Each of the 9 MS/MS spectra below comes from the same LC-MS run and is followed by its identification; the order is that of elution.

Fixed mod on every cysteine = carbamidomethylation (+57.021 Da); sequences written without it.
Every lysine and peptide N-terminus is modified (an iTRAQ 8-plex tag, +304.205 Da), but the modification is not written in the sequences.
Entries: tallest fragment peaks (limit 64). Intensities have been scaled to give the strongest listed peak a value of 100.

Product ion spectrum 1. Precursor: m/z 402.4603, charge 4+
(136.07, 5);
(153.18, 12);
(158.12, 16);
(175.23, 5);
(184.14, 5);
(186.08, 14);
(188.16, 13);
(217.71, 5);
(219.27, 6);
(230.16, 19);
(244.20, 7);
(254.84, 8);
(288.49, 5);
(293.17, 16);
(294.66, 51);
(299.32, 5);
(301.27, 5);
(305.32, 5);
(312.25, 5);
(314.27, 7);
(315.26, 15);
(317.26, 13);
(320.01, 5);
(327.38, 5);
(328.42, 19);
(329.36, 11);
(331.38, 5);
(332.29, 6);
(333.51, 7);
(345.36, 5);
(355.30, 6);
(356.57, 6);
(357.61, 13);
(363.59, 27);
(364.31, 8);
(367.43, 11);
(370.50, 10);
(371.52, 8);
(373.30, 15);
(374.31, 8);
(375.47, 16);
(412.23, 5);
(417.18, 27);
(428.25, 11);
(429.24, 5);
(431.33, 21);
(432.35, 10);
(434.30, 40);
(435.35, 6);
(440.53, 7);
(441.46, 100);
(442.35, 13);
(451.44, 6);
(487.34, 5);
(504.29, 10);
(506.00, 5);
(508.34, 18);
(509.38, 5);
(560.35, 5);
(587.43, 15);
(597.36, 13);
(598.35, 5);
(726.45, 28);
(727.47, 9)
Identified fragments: 451.44 = y1 +K, 508.34 = y2 +G, 254.84 = y2^2, 328.42 = y3^2 +M(ox), 441.46 = y5^2 +PE, 506.00 = y6^2 +E, 587.43 = y7^2 +Y, 434.30 = b1 +E, 597.36 = b2 +Y, 726.45 = b3 +E, 412.23 = b4^2 +P, 136.07 = imm. Y, 435.35 = b1 isotope, 509.38 = y2 isotope, 598.35 = b2 isotope, 727.47 = b3 isotope
Suggested sequence: EYEPEM(ox)GK
Probability: 0.98
Backbone bonds with an ion: 7 of 7
Precursor neutral mass: 1605.812 Da
Residues the ladder does not order: none

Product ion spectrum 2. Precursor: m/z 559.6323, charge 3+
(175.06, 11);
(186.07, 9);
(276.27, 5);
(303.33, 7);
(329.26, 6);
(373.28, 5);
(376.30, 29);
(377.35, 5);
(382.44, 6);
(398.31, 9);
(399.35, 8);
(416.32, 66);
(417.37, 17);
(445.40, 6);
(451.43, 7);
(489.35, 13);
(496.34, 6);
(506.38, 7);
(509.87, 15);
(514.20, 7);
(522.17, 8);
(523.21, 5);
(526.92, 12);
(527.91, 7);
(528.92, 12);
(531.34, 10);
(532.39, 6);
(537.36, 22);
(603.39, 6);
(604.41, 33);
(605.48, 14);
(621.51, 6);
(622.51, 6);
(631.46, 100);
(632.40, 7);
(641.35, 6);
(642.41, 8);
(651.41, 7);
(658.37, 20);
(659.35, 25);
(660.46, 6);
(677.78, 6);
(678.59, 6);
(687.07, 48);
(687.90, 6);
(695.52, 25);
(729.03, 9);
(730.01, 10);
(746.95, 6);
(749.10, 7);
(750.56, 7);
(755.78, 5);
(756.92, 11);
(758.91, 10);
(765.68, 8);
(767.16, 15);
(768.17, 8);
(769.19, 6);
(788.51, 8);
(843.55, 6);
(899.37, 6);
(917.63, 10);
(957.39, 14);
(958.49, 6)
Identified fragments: 175.06 = y1 +R, 416.32 = y3 +QL, 531.34 = y4 +D, 659.35 = y5 +Q, 788.51 = y6 +E, 537.36 = y8^2 +RE, 651.41 = y10^2 +LD, 376.30 = b1 +A, 489.35 = b2 +L, 604.41 = b3 +D, 445.40 = b5^2 +RE, 509.87 = b6^2 +E, 631.46 = b8^2 +QD, 695.52 = b9^2 +Q, 398.31 = y3-H2O, 641.35 = y5-H2O, 377.35 = b1 isotope, 417.37 = y3 isotope, 605.48 = b3 isotope, 660.46 = y5 isotope
Suggested sequence: ALDREEQDQLR
Probability: 0.99
Backbone bonds with an ion: 9 of 10
Precursor neutral mass: 1675.875 Da
Residues the ladder does not order: R4-E5

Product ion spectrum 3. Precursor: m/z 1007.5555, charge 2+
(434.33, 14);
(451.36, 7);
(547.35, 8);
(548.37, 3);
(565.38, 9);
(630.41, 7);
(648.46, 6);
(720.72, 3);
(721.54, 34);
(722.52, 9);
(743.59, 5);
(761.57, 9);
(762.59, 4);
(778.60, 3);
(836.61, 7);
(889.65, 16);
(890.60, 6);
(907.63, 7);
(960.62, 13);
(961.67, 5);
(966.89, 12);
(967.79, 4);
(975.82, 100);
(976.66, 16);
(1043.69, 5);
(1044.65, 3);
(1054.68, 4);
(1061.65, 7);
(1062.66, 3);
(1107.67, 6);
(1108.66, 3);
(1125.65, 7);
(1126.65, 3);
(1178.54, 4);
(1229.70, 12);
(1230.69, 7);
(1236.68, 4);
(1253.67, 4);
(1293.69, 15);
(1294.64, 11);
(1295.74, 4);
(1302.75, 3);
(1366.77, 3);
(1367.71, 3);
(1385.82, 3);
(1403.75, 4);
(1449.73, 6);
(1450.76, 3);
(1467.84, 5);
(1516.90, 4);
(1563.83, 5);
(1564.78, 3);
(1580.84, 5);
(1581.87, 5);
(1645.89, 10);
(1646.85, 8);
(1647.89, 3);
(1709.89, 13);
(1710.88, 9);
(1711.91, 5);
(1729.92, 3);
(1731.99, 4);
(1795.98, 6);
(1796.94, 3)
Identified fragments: 451.36 = y1 +K, 565.38 = y2 +N, 721.54 = y4 +GV, 836.61 = y5 +D, 907.63 = y6 +A, 1054.68 = y7 +M(ox), 1125.65 = y8 +A, 1253.67 = y9 +Q, 1366.77 = y10 +L, 1467.84 = y11 +T, 1580.84 = y12 +L, 434.33 = b1 +E, 547.35 = b2 +L, 648.46 = b3 +T, 761.57 = b4 +L, 889.65 = b5 +Q, 960.62 = b6 +A, 1293.69 = b9 +M(ox)AD, 1449.73 = b11 +GV, 1563.83 = b12 +N, 1236.68 = y9-NH3, 630.41 = b3-H2O, 743.59 = b4-H2O, 722.52 = y4 isotope, 762.59 = b4 isotope, 961.67 = b6 isotope, 1126.65 = y8 isotope, 1294.64 = b9 isotope, 1367.71 = y10 isotope, 1564.78 = b12 isotope, 1581.87 = y12 isotope
Suggested sequence: ELTLQAM(ox)ADGVNK
Probability: 0.99
Backbone bonds with an ion: 11 of 12
Precursor neutral mass: 2013.096 Da
Residues the ladder does not order: G10-V11

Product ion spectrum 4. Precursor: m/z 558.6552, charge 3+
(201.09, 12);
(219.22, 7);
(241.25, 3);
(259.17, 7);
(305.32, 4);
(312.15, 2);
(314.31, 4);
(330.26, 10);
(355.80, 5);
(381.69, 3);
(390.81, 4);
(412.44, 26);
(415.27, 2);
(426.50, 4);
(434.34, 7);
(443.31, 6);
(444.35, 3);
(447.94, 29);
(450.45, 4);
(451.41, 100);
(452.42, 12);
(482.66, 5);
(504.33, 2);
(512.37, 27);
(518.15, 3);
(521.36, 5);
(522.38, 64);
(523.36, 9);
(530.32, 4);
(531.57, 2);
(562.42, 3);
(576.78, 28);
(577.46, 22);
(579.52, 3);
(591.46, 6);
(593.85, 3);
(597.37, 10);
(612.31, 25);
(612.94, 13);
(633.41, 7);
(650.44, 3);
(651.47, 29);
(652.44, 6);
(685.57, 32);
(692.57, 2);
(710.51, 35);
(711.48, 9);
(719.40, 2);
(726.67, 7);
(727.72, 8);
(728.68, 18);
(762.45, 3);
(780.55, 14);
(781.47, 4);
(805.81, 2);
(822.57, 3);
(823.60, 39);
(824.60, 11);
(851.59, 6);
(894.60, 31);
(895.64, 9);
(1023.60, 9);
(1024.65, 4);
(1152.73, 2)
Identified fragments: 451.41 = y1 +K, 522.38 = y2 +A, 651.47 = y3 +E, 780.55 = y4 +E, 390.81 = y4^2, 851.59 = y5 +A, 426.50 = y5^2, 597.37 = b2 +EY, 710.51 = b3 +I, 823.60 = b4 +L, 412.44 = b4^2, 894.60 = b5 +A, 447.94 = b5^2, 1023.60 = b6 +E, 512.37 = b6^2, 1152.73 = b7 +E, 576.78 = b7^2, 633.41 = y3-H2O, 452.42 = y1 isotope, 523.36 = y2 isotope, 652.44 = y3 isotope, 711.48 = b3 isotope, 781.47 = y4 isotope, 824.60 = b4 isotope, 895.64 = b5 isotope, 1024.65 = b6 isotope
Suggested sequence: EYILAEEAK
Probability: 0.99
Backbone bonds with an ion: 7 of 8
Precursor neutral mass: 1672.944 Da
Residues the ladder does not order: E1-Y2

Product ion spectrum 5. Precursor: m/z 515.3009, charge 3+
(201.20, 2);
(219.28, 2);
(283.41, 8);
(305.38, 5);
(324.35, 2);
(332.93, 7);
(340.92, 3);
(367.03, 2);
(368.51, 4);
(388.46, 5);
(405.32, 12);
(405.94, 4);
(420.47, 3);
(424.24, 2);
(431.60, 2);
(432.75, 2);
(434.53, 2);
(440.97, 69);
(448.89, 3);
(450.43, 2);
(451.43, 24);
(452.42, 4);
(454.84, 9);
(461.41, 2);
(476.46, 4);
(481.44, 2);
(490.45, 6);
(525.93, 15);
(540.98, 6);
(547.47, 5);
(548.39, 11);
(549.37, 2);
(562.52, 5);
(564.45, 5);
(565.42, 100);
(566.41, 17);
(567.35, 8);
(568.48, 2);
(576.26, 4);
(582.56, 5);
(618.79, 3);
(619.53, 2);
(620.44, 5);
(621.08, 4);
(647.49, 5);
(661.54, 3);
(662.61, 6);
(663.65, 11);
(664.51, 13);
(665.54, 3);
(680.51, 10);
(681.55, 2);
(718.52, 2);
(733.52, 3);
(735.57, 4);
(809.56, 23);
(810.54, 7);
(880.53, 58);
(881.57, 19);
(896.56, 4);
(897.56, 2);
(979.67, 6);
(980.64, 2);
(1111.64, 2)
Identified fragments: 451.43 = y1 +K, 565.42 = y2 +N, 664.51 = y3 +V, 735.57 = y4 +A, 368.51 = y4^2, 420.47 = b1 +D, 680.51 = b3 +FL, 809.56 = b4 +E, 405.32 = b4^2, 880.53 = b5 +A, 440.97 = b5^2, 979.67 = b6 +V, 490.45 = b6^2, 548.39 = y2-NH3, 647.49 = y3-NH3, 452.42 = y1 isotope, 566.41 = y2 isotope, 665.54 = y3 isotope, 681.55 = b3 isotope, 810.54 = b4 isotope, 881.57 = b5 isotope, 980.64 = b6 isotope
Suggested sequence: DFLEAVNK
Probability: 0.99
Backbone bonds with an ion: 6 of 7
Precursor neutral mass: 1542.881 Da
Residues the ladder does not order: F2-L3

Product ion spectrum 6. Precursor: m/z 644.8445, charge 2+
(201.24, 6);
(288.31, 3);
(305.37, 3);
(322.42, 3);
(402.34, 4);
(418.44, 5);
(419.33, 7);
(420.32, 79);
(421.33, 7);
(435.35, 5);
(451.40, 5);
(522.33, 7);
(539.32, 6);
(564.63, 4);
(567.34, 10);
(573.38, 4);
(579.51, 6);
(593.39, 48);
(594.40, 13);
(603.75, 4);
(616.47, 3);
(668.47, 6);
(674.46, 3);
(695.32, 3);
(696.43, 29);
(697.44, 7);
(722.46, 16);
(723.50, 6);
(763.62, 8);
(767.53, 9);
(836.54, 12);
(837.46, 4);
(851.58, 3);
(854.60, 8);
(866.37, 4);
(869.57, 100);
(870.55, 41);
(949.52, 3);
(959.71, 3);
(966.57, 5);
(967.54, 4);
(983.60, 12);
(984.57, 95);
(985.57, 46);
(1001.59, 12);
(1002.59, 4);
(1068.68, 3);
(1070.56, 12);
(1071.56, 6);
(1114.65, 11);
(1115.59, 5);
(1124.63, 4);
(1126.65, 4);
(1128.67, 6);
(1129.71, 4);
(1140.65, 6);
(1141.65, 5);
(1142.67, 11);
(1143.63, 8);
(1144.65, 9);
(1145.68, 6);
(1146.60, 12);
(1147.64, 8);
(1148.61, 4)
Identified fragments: 288.31 = y2 +IR, 435.35 = y3 +F, 522.33 = y4 +S, 593.39 = y5 +A, 722.46 = y6 +E, 869.57 = y7 +F, 420.32 = b1 +D, 567.34 = b2 +F, 696.43 = b3 +E, 767.53 = b4 +A, 854.60 = b5 +S, 1001.59 = b6 +F, 1114.65 = b7 +I, 851.58 = y7-H2O, 836.54 = b5-H2O, 983.60 = b6-H2O, 539.32 = a2, 668.47 = a3, 421.33 = b1 isotope, 594.40 = y5 isotope, 697.44 = b3 isotope, 723.50 = y6 isotope, 837.46 = b5-H2O isotope, 870.55 = y7 isotope, 1002.59 = b6 isotope, 1115.59 = b7 isotope
Suggested sequence: DFEASFIR
Probability: 0.99
Backbone bonds with an ion: 7 of 7
Precursor neutral mass: 1287.674 Da
Residues the ladder does not order: none

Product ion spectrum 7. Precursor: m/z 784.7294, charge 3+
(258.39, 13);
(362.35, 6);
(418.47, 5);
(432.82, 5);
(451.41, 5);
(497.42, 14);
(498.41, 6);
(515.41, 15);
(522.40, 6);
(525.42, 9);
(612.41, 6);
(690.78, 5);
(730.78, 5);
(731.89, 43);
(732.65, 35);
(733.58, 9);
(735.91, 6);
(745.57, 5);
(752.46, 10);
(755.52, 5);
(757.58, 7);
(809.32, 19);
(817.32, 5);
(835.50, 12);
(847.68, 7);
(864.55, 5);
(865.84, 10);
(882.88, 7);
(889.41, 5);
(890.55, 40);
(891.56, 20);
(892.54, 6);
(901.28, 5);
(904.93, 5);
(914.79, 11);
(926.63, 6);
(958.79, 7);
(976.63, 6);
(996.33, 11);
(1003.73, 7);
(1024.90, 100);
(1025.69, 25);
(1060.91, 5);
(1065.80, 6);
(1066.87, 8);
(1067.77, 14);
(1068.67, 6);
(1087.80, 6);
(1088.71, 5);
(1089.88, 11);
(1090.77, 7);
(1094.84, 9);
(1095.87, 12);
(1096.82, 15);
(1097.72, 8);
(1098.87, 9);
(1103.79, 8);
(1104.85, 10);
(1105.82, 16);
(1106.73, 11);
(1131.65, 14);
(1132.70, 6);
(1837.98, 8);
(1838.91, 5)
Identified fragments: 515.41 = y4, 258.39 = y4^2, 864.55 = y7 +AYD, 432.82 = y7^2, 731.89 = y12^2, 914.79 = y15^2 +SYD, 996.33 = y16^2 +Y, 362.35 = b1 +G, 525.42 = b2 +Y, 890.55 = b5 +SYD, 1003.73 = b6 +L, 1131.65 = b7 +Q, 1837.98 = b13, 1089.88 = b16^2 +LAR, 757.58 = b4-H2O, 735.91 = b10-H2O^2, 891.56 = b5 isotope, 1132.70 = b7 isotope, 1838.91 = b13 isotope
Suggested sequence: GYSYDLQVEEAYDLARR
Probability: 0.99
Backbone bonds with an ion: 8 of 16
Precursor neutral mass: 2351.166 Da
Residues the ladder does not order: S3-D5, V8-E10, A11-D13, L14-R16

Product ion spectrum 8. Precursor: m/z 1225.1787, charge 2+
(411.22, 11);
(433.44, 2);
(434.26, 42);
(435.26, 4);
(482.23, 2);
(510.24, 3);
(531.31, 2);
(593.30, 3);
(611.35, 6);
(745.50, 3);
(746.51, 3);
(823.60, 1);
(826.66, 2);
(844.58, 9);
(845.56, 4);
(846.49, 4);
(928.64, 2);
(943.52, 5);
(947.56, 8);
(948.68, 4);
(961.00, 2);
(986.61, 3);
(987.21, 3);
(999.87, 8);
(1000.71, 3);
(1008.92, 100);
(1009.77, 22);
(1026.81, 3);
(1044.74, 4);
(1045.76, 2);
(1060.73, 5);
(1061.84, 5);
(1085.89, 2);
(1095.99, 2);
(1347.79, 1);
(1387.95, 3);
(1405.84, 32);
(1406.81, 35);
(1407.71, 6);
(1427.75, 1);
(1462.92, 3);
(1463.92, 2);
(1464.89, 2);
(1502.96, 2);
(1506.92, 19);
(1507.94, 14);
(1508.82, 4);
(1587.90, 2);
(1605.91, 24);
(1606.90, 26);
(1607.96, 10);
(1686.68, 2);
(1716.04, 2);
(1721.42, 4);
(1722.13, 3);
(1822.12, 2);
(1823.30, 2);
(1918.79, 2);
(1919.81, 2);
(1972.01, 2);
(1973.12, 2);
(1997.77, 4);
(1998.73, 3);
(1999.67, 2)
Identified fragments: 745.50 = y7, 947.56 = y9 +TT, 1060.73 = y10 +L, 1405.84 = y13 +PTF, 1506.92 = y14 +T, 1605.91 = y15 +V, 1822.12 = y17 +TD, 1008.92 = y19^2 +PP, 434.26 = b1 +E, 531.31 = b2 +P, 844.58 = b5 +PTD, 943.52 = b6 +V, 1044.74 = b7 +T, 1387.95 = y13-H2O, 1587.90 = y15-H2O, 611.35 = b3-NH3, 435.26 = b1 isotope, 845.56 = b5 isotope, 948.68 = y9 isotope, 1045.76 = b7 isotope, 1406.81 = y13 isotope, 1507.94 = y14 isotope, 1606.90 = y15 isotope, 1823.30 = y17 isotope
Suggested sequence: EPPTDVTPTFLTTGVLSTLR
Probability: 0.99
Backbone bonds with an ion: 9 of 19
Precursor neutral mass: 2448.343 Da
Residues the ladder does not order: T4-D5, P8-F10, G14-R20

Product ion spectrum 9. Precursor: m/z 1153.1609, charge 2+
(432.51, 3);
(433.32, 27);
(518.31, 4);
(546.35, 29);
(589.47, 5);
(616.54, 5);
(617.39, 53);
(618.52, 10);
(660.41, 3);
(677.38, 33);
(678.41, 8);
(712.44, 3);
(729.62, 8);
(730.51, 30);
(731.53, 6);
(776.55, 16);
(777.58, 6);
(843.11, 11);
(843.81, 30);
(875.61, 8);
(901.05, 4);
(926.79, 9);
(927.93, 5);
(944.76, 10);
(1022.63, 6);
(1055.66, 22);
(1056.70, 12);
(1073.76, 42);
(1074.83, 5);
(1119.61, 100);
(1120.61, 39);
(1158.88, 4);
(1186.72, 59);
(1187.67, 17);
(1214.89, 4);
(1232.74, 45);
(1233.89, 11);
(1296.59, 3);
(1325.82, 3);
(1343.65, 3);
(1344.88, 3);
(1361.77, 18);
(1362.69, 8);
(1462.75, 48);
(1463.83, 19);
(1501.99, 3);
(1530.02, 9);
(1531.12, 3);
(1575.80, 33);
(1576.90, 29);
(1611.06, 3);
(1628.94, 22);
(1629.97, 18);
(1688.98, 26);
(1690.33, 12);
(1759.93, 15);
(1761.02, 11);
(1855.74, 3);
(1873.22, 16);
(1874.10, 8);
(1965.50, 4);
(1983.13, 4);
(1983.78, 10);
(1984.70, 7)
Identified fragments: 677.38 = y5, 776.55 = y6 +V, 875.61 = y7 +V, 1022.63 = y8 +F, 1119.61 = y9 +P, 1232.74 = y10 +L, 1361.77 = y11 +E, 1462.75 = y12 +T, 1575.80 = y13 +L, 1688.98 = y14 +I, 1759.93 = y15 +A, 546.35 = b2 +QL, 617.39 = b3 +A, 730.51 = b4 +I, 843.81 = b5 +L, 944.76 = b6 +T, 1073.76 = b7 +E, 1186.72 = b8 +L, 1530.02 = b11 +PFV, 1628.94 = b12 +V, 660.41 = y5-NH3, 1214.89 = y10-H2O, 1343.65 = y11-H2O, 1344.88 = y11-NH3, 712.44 = b4-H2O, 926.79 = b6-H2O, 1055.66 = b7-H2O, 1611.06 = b12-H2O, 518.31 = a2, 589.47 = a3, 1158.88 = a8, 1501.99 = a11, 433.32 = b1 or y3, 1873.22 = b14 or y16, 618.52 = b3 isotope, 678.41 = y5 isotope, 731.53 = b4 isotope, 777.58 = y6 isotope, 927.93 = b6-H2O isotope, 1074.83 = b7 isotope, 1120.61 = y9 isotope, 1187.67 = b8 isotope, 1233.89 = y10 isotope, 1362.69 = y11 isotope, 1463.83 = y12 isotope, 1531.12 = b11 isotope, 1576.90 = y13 isotope, 1629.97 = b12 isotope, 1761.02 = y15 isotope
Suggested sequence: QLAILTELPFVVPFEER
Probability: 0.99
Backbone bonds with an ion: 11 of 16
Precursor neutral mass: 2304.307 Da
Residues the ladder does not order: Q1-L2, P13-R17

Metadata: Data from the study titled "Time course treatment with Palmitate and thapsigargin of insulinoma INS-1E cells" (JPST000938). Organism: Rattus rattus. Proteins digested, iTRAQ 8-plex labelled, pooled, fractionated by liquid chromatography (fractions each run separately), analysed by LC-MS/MS on LTQ Orbitrap Velos. Conditions of this sample: material: INS-1E insulinoma cells; strain: INS-1E. Protease: trypsin. Spectra were acquired by CID fragmentation; the instrument was LTQ Orbitrap Velos. The fragment scans are low resolution (about ±0.5 m/z).